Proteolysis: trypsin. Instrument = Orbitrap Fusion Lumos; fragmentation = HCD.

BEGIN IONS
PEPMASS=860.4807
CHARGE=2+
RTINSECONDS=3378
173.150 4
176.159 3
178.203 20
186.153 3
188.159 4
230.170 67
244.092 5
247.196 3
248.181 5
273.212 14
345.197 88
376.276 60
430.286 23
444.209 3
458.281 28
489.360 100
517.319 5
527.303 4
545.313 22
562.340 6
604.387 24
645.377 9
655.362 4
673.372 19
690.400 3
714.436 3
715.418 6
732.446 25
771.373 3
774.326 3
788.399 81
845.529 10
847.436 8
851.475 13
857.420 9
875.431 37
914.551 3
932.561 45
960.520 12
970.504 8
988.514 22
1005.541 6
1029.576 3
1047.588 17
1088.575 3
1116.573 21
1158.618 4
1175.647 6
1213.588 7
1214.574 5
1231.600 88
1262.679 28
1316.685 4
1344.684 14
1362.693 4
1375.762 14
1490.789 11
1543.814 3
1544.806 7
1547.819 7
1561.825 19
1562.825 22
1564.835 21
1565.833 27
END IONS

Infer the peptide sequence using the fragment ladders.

At charge 2+, a precursor m/z of 860.4807 gives a neutral mass of 1718.947 Da.

y ladder, read from the C-terminal end, beginning with water plus a proton (19.018):
y1 376.276: +357.258 = K(+229.16)
y2 489.360: +113.084 = L/I
y3 604.387: +115.027 = D
y4 732.446: +128.059 = Q
y5 845.529: +113.083 = L/I
y6 932.561: +87.032 = S
y7 1047.588: +115.027 = D
y8 1175.647: +128.059 = Q
y9 1262.679: +87.032 = S
y10 1375.762: +113.083 = L/I
Gap from the last y ion to MH+: 344.19 = D with the terminal +229.16

b ladder, starting at 1.007 for a proton, read from the N-terminus:
b1 345.197: +344.190 = D with the terminal +229.16
b2 458.281: +113.084 = L/I
b3 545.313: +87.032 = S
b4 673.372: +128.059 = Q
b5 788.399: +115.027 = D
b6 875.431: +87.032 = S
b7 988.514: +113.083 = L/I
b8 1116.573: +128.059 = Q
b9 1231.600: +115.027 = D
b10 1344.684: +113.084 = L/I
Taking water and the last b ion from MH+ leaves 357.26 = K(+229.16)

The sequence assigned to this spectrum is (tmt)-DISQDSLQDIK(tmt), and its computed mass is 1718.946 Da. Telling L from I takes more than these masses.

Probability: 99%
Assignments:
230.170,intact tag
244.092,internal QD
345.197,b1
376.276,y1
430.286,a2
444.209,internal ISQD
458.281,b2
489.360,y2
517.319,a3
527.303,b3-18
545.313,b3
604.387,y3
645.377,a4
655.362,b4-18
673.372,b4
714.436,y4-18
715.418,y4-17
732.446,y4
771.373,b5-17
788.399,b5
845.529,y5
847.436,a6
851.475,parent-18^2+
857.420,b6-18
875.431,b6
914.551,y6-18
932.561,y6
960.520,a7
970.504,b7-18
988.514,b7
1029.576,y7-18
1047.588,y7
1088.575,a8
1116.573,b8
1158.618,y8-17
1175.647,y8
1213.588,b9-18
1214.574,b9-17
1231.600,b9
1262.679,y9
1316.685,a10
1344.684,b10
1375.762,y10